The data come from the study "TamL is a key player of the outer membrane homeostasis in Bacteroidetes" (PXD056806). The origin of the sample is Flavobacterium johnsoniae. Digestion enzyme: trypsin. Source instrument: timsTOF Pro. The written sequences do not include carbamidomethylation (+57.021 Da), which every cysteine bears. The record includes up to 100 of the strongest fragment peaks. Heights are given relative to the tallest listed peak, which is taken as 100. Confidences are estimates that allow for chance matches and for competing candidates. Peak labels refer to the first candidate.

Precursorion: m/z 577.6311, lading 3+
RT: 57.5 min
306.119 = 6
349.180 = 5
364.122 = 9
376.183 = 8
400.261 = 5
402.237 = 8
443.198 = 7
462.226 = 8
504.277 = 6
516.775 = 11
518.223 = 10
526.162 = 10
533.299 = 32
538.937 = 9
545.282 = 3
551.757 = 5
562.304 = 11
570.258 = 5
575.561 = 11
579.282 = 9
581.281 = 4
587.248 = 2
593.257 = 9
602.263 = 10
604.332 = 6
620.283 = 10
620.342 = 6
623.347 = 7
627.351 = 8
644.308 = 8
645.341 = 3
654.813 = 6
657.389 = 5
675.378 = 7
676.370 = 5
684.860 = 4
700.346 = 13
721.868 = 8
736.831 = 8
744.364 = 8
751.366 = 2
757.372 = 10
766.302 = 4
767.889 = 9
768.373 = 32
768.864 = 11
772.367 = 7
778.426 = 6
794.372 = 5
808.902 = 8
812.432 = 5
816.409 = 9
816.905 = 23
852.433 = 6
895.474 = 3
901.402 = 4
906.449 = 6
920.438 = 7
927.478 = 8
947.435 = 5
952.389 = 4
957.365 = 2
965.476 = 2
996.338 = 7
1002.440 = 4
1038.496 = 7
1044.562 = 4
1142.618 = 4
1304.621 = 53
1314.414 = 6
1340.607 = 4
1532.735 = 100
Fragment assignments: y5 = 533.30, y11++ = 579.28, y6 = 604.33, y12-NH3++ = 644.31, b6 = 675.38, y13-H2O++ = 700.35, y8 = 812.43, y15++ = 816.41, y9 = 927.48, b9-H2O = 1038.50, y12 = 1304.62, y14 = 1532.74
Sequence: VVN[Deamidated]LFTEDHAALTGSR
Match confidence: 80%
Next best: VVNLFTEDHAALTGSR via the M+1 peak (10%)
Either deamidation, or the instrument picked a heavier isotope.